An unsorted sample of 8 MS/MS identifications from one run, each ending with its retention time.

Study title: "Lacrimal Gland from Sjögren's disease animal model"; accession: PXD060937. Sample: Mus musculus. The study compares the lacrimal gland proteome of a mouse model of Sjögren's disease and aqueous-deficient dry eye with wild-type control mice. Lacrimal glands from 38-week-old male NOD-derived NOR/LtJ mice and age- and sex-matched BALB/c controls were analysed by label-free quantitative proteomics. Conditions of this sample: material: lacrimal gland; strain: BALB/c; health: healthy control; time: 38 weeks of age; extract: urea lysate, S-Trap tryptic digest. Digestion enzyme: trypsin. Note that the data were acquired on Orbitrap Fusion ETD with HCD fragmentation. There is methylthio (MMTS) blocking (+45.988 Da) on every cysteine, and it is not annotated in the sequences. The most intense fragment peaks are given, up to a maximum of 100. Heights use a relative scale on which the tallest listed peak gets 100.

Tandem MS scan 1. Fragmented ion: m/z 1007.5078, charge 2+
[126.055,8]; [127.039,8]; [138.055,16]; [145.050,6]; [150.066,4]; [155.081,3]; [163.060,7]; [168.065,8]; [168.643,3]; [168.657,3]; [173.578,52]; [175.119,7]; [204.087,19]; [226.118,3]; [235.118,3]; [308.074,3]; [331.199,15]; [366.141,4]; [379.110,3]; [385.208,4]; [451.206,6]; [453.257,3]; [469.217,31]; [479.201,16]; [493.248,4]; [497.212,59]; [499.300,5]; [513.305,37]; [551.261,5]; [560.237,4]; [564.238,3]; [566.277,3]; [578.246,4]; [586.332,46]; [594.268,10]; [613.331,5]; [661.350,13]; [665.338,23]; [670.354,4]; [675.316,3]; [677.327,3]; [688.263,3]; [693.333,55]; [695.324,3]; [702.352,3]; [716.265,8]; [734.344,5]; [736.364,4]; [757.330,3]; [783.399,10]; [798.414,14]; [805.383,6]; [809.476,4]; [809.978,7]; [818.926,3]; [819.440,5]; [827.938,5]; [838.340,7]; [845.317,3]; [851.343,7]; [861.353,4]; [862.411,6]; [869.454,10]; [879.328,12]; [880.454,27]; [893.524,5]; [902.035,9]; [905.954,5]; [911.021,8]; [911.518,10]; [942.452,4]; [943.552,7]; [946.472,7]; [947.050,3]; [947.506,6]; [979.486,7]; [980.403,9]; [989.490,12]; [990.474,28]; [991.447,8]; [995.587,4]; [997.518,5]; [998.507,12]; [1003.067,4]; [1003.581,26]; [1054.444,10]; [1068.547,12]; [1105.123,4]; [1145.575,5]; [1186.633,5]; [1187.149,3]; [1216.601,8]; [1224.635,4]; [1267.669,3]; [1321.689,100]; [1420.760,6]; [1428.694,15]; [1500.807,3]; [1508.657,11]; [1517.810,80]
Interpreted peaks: {"y14+": 1321.69, "y16+": 1517.81, "b6+": 497.21, "b8+": 693.33, "y6+": 586.33, "a6+": 469.22, "a8+": 665.34, "b6-H2O+": 479.20, "b16+": 1428.69, "y8+": 798.41, "y14++": 661.35, "y11+": 1068.55, "precursor-H2O++": 998.51, "y9+": 869.45, "b7+": 594.27, "b14+": 1216.60, "y1+": 175.12, "b11+": 946.47, "y15+": 1420.76, "b20-NH3++": 862.41, "y17++": 827.94, "y10+": 997.52, "y5+": 499.30, "b13+": 1145.58, "y13+": 1224.64, "y17-H2O++": 818.93, "int. HP": 235.12, "b8-H2O+": 675.32, "int. PG": 155.08, "int. PAG": 226.12}
Best candidate: GSGTGHPVPGVAQAPDSPAGVR
P(correct): 99%
Elution time: 35.5 minutes

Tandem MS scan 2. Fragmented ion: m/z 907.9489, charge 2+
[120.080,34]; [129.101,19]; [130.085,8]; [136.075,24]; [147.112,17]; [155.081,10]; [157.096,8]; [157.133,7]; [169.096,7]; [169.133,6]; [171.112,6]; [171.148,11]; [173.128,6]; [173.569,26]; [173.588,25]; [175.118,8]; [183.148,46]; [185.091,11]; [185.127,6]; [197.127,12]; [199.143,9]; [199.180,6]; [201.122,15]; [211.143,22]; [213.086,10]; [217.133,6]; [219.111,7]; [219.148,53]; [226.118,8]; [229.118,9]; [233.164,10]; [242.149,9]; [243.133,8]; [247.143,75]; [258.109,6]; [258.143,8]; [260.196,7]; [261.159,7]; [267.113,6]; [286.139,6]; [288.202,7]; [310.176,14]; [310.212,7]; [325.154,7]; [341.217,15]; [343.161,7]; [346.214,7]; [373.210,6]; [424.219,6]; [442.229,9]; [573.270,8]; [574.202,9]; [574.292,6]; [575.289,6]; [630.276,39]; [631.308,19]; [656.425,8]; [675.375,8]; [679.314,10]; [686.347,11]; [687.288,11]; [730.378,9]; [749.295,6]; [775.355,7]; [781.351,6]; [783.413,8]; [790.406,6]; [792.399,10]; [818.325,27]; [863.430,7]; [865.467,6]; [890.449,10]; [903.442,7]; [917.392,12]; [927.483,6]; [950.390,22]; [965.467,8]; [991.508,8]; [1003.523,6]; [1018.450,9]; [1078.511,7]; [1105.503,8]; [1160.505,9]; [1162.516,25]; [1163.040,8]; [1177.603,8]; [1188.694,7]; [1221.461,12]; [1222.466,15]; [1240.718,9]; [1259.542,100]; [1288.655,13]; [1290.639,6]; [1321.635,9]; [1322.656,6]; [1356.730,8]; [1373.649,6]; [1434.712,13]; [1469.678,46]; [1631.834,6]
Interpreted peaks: {"y11+": 1259.54, "b2+": 247.14, "a2+": 219.15, "y13+": 1469.68, "y11++": 630.28, "imm. F": 120.08, "y6+": 818.33, "imm. Y": 136.08, "y1-H2O+": 129.10, "y1+": 147.11, "y2+": 310.18, "y7+": 917.39, "y5+": 687.29, "y8+": 1018.45, "y4+": 574.20, "int. PGSTV": 442.23, "int. PGSTVM": 573.27, "y1-NH3+": 130.09, "int. PGST": 343.16, "int. VPL": 310.21, "b3+": 346.21}
Best candidate: VFVPLPGSTVMLCDYK
P(correct): 99%
Elution time: 86.1 minutes

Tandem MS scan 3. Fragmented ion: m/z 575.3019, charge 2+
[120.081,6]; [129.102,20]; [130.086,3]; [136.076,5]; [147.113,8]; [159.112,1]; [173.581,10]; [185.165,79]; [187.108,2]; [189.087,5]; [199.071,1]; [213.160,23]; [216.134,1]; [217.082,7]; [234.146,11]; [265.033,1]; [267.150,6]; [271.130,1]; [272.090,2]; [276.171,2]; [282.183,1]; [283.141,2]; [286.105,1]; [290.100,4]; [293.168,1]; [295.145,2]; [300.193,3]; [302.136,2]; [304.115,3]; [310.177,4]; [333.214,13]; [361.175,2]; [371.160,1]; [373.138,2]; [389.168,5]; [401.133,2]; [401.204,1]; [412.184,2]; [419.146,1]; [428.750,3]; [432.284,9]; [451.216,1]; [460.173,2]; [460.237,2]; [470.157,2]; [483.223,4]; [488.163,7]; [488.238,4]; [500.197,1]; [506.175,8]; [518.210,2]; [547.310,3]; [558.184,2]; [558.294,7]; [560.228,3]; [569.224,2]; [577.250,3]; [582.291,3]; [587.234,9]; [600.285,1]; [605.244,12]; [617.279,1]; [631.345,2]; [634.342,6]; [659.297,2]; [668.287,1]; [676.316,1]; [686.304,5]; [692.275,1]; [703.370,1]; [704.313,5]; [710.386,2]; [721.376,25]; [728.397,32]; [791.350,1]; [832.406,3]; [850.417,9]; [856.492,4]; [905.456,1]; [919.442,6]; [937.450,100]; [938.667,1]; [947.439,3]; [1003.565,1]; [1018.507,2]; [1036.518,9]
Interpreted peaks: {"y9+": 937.45, "a2+": 185.17, "y7+": 721.38, "b2+": 213.16, "y1-H2O+": 129.10, "y3+": 333.21, "y2+": 234.15, "y8+": 850.42, "y10+": 1036.52, "y4+": 432.28, "y1+": 147.11, "int. SE": 217.08, "y6+": 634.34, "y9-H2O+": 919.44, "int. SE-CO": 189.09, "int. SSDV": 389.17, "int. SSD": 290.10, "y1-NH3+": 130.09, "y5+": 547.31, "b3+": 300.19, "y8-H2O+": 832.41, "int. SES": 304.12, "int. SDV": 302.14, "int. VS": 187.11, "int. SSD-H2O": 272.09, "y10-H2O+": 1018.51, "b3-H2O+": 282.18, "int. SE-H2O": 199.07, "int. VS-CO": 159.11, "y7-H2O+": 703.37, "int. SES-H2O": 286.11, "y2-H2O+": 216.13, "int. SDVV": 401.20}
Best candidate: LVSESSDVVSK
P(correct): 99%
Elution time: 27.5 minutes

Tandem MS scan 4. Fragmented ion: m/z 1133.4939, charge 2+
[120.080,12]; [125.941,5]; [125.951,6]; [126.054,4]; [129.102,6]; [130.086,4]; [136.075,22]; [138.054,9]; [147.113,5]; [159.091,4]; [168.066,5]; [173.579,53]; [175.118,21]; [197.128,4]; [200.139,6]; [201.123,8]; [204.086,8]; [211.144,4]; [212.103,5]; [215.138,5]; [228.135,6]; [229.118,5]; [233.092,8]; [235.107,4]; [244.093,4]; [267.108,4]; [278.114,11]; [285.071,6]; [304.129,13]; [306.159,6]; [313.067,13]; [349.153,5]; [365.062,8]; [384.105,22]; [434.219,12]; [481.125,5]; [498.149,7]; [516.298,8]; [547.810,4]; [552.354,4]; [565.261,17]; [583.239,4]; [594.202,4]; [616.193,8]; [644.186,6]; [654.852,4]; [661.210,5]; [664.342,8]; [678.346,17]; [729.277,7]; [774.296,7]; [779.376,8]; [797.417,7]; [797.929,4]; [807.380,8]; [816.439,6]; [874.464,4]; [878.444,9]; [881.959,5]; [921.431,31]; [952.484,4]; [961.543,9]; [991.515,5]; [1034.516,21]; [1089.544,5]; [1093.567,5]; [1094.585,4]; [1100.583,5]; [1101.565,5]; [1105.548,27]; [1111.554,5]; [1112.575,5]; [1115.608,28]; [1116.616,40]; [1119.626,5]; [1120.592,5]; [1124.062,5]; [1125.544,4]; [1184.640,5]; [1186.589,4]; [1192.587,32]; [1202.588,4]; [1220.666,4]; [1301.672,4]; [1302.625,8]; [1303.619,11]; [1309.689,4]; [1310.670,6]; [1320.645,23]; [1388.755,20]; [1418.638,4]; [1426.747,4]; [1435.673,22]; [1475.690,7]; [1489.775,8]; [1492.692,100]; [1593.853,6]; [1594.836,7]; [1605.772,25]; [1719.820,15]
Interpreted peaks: {"y13+": 1492.69, "y10+": 1192.59, "y7+": 921.43, "y9+": 1105.55, "y14+": 1605.77, "y11+": 1320.65, "y12+": 1435.67, "b3+": 384.11, "imm. Y": 136.08, "y8+": 1034.52, "y1+": 175.12, "y4+": 565.26, "y5+": 678.35, "y15+": 1719.82, "b2+": 313.07, "y3+": 434.22, "int. YN": 278.11, "y11-NH3+": 1303.62, "y11-H2O+": 1302.63, "y6+": 807.38, "b6+": 774.30, "int. CAYN": 498.15, "a2+": 285.07, "y2+": 306.16, "int. NI-CO": 200.14, "b5-NH3+": 644.19, "int. NI": 228.14, "int. AYN": 349.15, "b5+": 661.21, "int. DQ": 244.09, "y12-NH3+": 1418.64, "int. AY": 235.11}
Best candidate: YCAYNIGDQSAINELMQMR
P(correct): 99%
Elution time: 87.5 minutes

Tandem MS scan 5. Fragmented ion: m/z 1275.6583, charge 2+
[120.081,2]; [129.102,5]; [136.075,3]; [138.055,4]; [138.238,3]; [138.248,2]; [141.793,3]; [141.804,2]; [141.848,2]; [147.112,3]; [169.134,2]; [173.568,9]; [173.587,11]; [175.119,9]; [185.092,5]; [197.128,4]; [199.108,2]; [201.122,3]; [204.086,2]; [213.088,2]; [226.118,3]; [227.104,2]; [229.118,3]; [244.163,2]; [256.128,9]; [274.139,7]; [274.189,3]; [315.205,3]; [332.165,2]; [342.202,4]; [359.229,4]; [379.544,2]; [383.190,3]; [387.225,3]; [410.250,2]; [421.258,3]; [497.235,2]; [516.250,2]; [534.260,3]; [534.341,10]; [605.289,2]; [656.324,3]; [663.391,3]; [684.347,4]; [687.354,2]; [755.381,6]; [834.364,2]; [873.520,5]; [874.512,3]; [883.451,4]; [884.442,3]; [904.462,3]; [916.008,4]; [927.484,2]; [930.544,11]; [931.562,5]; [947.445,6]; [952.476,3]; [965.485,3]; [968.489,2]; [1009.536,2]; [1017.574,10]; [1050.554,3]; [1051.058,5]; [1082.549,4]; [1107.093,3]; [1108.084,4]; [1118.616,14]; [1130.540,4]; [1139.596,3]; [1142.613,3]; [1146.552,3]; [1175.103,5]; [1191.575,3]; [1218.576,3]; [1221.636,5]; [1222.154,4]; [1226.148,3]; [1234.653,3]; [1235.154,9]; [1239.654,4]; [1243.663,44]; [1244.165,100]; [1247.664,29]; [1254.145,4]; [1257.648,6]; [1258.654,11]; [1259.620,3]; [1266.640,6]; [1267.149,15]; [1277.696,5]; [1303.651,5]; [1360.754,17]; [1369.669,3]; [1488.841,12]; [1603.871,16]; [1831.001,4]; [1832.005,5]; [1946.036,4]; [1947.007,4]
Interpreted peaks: {"precursor-CH4SO++ iso1": 1244.17, "precursor-CH4SO++": 1243.66, "y11+": 1247.66, "y12+": 1360.75, "y14+": 1603.87, "precursor-NH3++": 1267.15, "y10+": 1118.62, "y13+": 1488.84, "y8+": 930.54, "y4+": 534.34, "y9+": 1017.57, "y1+": 175.12, "b3-H2O+": 256.13, "b3+": 274.14, "b9+": 947.45, "precursor-H2O++": 1266.64, "y16+ iso1": 1832.01, "y7+": 873.52, "b12+": 1303.65, "b2-H2O+": 185.09, "y19-CH4SO++ iso1": 1051.06, "b12-CH4SO+": 1239.65, "y16++": 916.01, "y16+": 1831.00, "y19++": 1082.55, "b9-CH4SO+": 883.45, "b21-NH3++": 1130.54, "y17+": 1946.04, "a4+": 359.23, "y19-CH4SO++": 1050.55, "b4+": 387.23, "b5+": 534.26, "y3+": 421.26, "b7-CH4SO+": 656.32, "y2+": 274.19, "y5+": 663.39, "int. AIM[+15.9949]": 332.17, "b5-H2O+": 516.25, "imm. F": 120.08, "b8+": 834.36, "b6+": 605.29}
Best candidate: TTAIM[+15.9949]ADNIDKIETSGPLELFVR
P(correct): 99%
Elution time: 81.1 minutes

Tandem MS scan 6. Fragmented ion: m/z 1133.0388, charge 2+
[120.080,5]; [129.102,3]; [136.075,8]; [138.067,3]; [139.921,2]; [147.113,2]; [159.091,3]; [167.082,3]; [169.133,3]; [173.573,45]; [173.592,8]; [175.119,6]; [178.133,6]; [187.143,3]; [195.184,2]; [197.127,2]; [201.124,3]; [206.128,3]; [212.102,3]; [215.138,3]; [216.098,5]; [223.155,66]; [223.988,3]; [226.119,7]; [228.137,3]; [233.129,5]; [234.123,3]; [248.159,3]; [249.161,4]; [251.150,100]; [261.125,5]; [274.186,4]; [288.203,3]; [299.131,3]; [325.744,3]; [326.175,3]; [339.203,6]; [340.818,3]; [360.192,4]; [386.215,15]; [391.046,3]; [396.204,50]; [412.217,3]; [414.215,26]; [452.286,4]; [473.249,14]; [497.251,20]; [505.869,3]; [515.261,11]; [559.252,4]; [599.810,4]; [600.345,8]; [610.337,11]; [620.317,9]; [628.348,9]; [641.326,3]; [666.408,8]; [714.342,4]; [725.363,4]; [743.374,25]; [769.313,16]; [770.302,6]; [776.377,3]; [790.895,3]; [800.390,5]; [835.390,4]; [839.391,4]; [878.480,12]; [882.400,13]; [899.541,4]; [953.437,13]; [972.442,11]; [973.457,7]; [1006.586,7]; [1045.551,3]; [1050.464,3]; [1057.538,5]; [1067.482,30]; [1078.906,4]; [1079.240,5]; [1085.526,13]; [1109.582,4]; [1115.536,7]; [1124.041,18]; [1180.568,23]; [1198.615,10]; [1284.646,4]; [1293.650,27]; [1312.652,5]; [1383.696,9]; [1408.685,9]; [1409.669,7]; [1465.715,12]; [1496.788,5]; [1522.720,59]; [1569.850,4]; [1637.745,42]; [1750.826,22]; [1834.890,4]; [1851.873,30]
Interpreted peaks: {"b2+": 251.15, "a2+": 223.16, "y14+": 1522.72, "b3-H2O+": 396.20, "y15+": 1637.75, "y9+": 1067.48, "y17+": 1851.87, "y11+": 1293.65, "b3+": 414.22, "b6+": 743.37, "y10+": 1180.57, "y16+": 1750.83, "b4-H2O+": 497.25, "precursor-H2O++": 1124.04, "y6+": 769.31, "y3+": 386.22, "y4+": 473.25, "y7+": 882.40, "y8+": 953.44, "b10+": 1085.53, "b9+": 972.44, "b4+": 515.26, "b5-H2O+": 610.34, "b11+": 1198.62, "b13+": 1383.70, "b5+": 628.35, "y12+": 1408.69, "y5+": 620.32, "imm. Y": 136.08, "y1+": 175.12, "b14+": 1496.79, "b7+": 800.39, "b12+": 1312.65, "a10+": 1057.54, "imm. F": 120.08, "b11++": 599.81, "b6-H2O+": 725.36, "int. TL": 215.14, "int. PN": 212.10, "y9-NH3+": 1050.46, "int. TL-CO": 187.14, "int. IN": 228.14, "int. TL-H2O": 197.13}
Best candidate: HLYTLDGGDIINALCFSPNR
P(correct): 99%
Elution time: 93.0 minutes

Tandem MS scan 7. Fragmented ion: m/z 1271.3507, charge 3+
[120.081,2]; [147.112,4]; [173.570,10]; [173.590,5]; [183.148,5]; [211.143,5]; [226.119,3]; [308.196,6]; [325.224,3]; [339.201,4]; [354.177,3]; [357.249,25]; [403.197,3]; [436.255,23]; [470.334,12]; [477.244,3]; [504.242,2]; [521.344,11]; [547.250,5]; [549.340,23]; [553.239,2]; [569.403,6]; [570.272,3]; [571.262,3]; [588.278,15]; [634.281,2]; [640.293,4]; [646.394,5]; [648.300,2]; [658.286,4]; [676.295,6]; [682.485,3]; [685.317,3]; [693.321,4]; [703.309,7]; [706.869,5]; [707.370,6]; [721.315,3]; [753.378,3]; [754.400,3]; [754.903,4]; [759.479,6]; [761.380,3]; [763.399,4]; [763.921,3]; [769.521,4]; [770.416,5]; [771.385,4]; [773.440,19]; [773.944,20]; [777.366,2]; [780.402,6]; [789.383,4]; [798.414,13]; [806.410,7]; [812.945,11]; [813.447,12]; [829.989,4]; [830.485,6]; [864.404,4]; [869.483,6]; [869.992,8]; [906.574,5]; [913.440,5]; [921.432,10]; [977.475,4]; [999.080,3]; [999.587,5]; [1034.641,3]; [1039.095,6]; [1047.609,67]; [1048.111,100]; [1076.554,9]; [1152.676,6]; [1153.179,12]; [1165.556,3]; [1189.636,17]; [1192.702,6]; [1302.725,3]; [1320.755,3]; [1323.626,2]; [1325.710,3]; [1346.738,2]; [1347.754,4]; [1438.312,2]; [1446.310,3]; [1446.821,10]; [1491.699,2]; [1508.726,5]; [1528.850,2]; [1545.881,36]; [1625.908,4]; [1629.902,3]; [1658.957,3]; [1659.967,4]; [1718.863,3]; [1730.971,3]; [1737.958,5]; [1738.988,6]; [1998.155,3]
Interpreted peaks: {"y19++ iso1": 1048.11, "y19++": 1047.61, "y14+": 1545.88, "y3+": 357.25, "int. PPLQI": 549.34, "int. QPLP": 436.26, "y14++ iso1": 773.94, "y14++": 773.44, "int. PFGTGQ": 588.28, "y4+": 470.33, "y21++ iso1": 1153.18, "b9+": 921.43, "b8+": 806.41, "y5+": 569.40, "y21++": 1152.68, "b7-NH3+": 676.30, "y15++ iso1": 830.49, "int. PLP": 308.20, "y11+": 1192.70, "y19-NH3++": 1039.10, "y8+": 906.57, "int. PLPPLQ": 646.39, "b15+": 1508.73, "y18++ iso1": 999.59, "b7+": 693.32, "int. QPL": 339.20, "y1+": 147.11, "y7+": 769.52, "b8-NH3+": 789.38, "y15+ iso1": 1659.97, "y15++": 829.99, "y15+": 1658.96, "y12+": 1320.76, "y18++": 999.08, "int. PFGT": 403.20, "y27++": 1446.31, "int. PQQ": 354.18, "b17+": 1718.86, "y6+": 682.49, "y9+": 1034.64, "b11+": 1165.56, "y14-NH3+": 1528.85, "b15-NH3+": 1491.70, "b13+": 1323.63, "imm. F": 120.08, "b5-H2O+": 504.24}
Best candidate: LSSSFGNLDPFGTGQPLPPLQIPQQSAQHSIVLPLK
P(correct): 99%
Elution time: 89.0 minutes

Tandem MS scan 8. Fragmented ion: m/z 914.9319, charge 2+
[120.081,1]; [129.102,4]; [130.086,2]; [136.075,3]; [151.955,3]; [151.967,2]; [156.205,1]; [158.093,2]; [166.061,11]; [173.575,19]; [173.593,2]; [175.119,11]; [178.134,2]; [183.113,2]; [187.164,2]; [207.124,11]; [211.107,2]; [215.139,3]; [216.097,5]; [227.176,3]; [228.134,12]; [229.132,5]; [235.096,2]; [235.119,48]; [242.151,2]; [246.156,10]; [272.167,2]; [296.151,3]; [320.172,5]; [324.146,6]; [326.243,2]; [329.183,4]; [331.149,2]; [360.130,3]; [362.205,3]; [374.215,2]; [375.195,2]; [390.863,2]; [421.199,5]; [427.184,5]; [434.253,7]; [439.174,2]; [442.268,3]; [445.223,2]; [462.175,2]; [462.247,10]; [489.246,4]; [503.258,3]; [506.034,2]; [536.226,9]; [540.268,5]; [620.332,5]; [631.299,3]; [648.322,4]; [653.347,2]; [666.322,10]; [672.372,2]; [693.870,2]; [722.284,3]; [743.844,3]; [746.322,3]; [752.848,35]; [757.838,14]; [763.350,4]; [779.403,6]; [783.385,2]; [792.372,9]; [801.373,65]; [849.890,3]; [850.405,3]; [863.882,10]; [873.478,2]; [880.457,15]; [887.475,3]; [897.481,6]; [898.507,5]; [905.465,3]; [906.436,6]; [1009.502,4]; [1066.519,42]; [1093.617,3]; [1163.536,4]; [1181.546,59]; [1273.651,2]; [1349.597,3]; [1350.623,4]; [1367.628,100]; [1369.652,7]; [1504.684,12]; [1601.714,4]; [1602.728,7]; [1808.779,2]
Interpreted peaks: {"y11+": 1367.63, "y13++": 801.37, "y10+": 1181.55, "int. PH": 235.12, "y9+": 1066.52, "y12++": 752.85, "y7+": 880.46, "b2+": 228.13, "y12+": 1504.68, "int. PH-CO": 207.12, "y1+": 175.12, "b4+": 462.25, "y5+": 666.32, "y2+": 246.16, "b13++": 792.37, "int. PHWD": 536.23, "a4+": 434.25, "y13+ iso1": 1602.73, "y6+": 779.40, "int. HW": 324.15, "precursor-NH3++": 906.44, "int. PHW": 421.20, "a5+": 620.33, "y2-NH3+": 229.13, "b6+": 763.35, "b10+": 1163.54, "y13+": 1601.71, "b5+": 648.32, "y8+": 1009.50, "y11-H2O+": 1349.60, "int. HW-CO": 296.15, "y12-H2O++": 743.84, "y4+": 503.26, "imm. Y": 136.08, "b6-NH3+": 746.32, "int. TL": 215.14, "b5-NH3+": 631.30, "y14-NH3++": 849.89, "b4-NH3+": 445.22, "int. HWD": 439.17, "y3+": 375.20, "y1-NH3+": 158.09, "b2-NH3+": 211.11}
Best candidate: LNPHWDGETLYQEAR
P(correct): 99%
Elution time: 53.2 minutes